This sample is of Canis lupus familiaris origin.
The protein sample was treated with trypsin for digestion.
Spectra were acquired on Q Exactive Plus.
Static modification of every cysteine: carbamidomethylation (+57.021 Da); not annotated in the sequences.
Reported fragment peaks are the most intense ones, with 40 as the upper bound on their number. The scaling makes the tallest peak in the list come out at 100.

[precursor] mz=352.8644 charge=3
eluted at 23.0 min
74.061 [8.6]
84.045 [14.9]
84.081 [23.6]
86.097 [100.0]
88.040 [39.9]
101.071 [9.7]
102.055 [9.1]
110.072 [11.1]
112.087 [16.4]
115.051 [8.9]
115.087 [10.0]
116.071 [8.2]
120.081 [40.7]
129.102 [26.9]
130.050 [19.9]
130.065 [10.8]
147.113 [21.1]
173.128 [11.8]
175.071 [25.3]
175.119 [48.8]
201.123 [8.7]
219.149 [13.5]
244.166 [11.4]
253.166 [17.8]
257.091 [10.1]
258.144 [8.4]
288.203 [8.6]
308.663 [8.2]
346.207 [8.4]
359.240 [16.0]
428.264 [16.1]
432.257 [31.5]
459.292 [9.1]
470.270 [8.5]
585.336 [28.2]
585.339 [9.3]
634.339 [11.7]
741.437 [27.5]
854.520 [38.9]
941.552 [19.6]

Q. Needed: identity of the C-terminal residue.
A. Arginine, written R.

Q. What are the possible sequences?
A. DSLRPEALR - 0.99

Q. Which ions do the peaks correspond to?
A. 84.05 (imm. E-H2O), 86.10 (imm. L/I), 88.04 (a(1)+), 102.06 (imm. E), 112.09 (imm. R-NH3), 173.13 (int. SL-CO), 175.07 (a(2)+), 175.12 (y(1)+), 201.12 (int. SL), 288.20 (y(2)+), 359.24 (y(3)+), 470.27 (y(4)-H2O+), 585.34 (y(5)+), 741.44 (y(6)+), 854.52 (y(7)+), 941.55 (y(8)+)

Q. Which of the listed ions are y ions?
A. y1, y2, y3, y5, y6, y7 and y8.

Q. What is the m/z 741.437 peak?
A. The annotation at m/z 741.437 is y(6)+, which stands for the last 6 residues (RPEALR), charge 1+.